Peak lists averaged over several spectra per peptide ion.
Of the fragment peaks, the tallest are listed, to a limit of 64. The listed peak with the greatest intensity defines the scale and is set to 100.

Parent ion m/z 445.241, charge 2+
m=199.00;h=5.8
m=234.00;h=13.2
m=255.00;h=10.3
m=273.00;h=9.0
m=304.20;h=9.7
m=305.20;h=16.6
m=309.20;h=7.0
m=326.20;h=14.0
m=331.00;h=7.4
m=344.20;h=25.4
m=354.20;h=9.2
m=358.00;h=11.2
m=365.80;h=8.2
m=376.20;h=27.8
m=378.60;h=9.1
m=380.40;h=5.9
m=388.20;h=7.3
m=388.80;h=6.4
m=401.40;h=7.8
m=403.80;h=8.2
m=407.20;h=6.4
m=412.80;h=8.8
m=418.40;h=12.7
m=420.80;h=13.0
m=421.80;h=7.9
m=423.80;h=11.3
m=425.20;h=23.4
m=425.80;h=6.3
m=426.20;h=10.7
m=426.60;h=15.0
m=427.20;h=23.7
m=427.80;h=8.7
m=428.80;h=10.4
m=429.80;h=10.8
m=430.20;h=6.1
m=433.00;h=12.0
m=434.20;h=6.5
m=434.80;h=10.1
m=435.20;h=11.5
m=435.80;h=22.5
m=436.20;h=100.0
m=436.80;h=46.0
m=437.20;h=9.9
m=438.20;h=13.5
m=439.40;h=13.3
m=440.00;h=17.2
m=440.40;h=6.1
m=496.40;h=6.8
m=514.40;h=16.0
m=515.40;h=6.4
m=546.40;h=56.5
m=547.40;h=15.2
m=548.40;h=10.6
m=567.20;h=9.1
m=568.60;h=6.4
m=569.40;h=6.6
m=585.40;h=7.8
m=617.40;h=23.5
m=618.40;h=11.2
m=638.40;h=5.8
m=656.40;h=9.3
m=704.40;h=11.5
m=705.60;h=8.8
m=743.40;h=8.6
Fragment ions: 436.20 [precursor-H2O++], 546.40 [y6+], 376.20 [y4+], 344.20 [b5+], 617.40 [y7+], 425.20 [b6-H2O+], 305.20 [y3+], 547.40 [y6+ isotope], 326.20 [b5-H2O+], 704.40 [y8+], 618.40 [y7+ isotope], 656.40 [b9+], 743.40 [b10+], 585.40 [b8+], 388.20 [y9++], 309.20 [y7++], 496.40 [b7-H2O+], 430.20 [y5-NH3+], 638.40 [b9-H2O+]
Top hit: GGASAVAAASK
Est. probability: 99%
Molecular formula: C36H64N12O14; Matched intensity: 43%; Backbone bonds with an ion: 8 of 10; Protein's organism: Danio rerio; Residues the ladder does not order: V6-A7

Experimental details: Origin (species): Danio rerio. Ion dissociation was performed by CID. Fragment tolerance: 0.5 m/z.